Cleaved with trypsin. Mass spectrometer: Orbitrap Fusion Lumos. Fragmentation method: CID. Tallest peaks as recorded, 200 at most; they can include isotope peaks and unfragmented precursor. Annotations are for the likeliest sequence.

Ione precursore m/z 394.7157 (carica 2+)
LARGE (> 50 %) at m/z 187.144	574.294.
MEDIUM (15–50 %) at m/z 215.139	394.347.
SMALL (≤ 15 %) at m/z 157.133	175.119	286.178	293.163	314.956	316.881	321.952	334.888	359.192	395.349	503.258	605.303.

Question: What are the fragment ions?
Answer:
y1: 175.12
a2: 187.14
b2: 215.14
b3: 286.18
y4: 503.26
y5: 574.29

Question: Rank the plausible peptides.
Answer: TIAQAER
P(correct): 0.90